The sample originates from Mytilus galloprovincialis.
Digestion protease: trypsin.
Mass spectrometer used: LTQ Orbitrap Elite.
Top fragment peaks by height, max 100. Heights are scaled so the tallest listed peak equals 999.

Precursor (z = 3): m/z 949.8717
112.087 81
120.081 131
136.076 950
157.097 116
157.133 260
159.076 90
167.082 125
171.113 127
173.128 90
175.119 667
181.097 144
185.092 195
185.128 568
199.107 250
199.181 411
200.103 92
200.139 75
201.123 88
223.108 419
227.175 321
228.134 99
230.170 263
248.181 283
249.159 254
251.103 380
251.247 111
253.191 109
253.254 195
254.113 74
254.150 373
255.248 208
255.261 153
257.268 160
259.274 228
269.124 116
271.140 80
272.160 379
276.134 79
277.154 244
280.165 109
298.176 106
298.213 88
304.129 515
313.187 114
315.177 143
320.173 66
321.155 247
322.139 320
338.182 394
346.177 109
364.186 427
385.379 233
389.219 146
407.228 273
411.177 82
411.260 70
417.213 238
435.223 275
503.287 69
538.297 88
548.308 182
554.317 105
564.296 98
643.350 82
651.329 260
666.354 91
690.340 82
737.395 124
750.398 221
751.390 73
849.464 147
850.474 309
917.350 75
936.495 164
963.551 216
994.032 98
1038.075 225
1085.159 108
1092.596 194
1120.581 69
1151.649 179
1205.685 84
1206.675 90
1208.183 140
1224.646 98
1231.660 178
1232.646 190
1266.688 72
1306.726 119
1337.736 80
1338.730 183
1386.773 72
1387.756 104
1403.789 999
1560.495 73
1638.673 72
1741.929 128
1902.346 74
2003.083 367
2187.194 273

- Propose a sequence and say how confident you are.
  * IASYLLIAGTSPTRPTLELIAQSLYR (confidence 0.99)

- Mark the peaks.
  immonium R-NH3 112.087, immonium Y 136.076, a2 157.133, y1 175.119, b2 185.128, b3-H2O 254.150, b3 272.160, internal LIA 298.213, internal ASY-H2O 304.129, internal IAQ 313.187, y2-H2O 320.173, y2-NH3 321.155, internal ASY 322.139, y2 338.182, internal SYL-H2O 346.177, internal SYL 364.186, a4 407.228, b4-H2O 417.213, b4 435.223, y4 538.297, b5 548.308, internal PTLEL 554.317, y5 666.354, y6 737.395, y7 850.474, y8 963.551, y9 1092.596, y10 1205.685, y11 1306.726, y12-NH3 1386.773, y12 1403.789, y18 2003.083, y20 2187.194

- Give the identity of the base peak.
  It is y12 at m/z 1403.789: the last 12 residues (PTLELIAQSLYR), charge 1+.

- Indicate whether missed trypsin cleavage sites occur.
  No, none.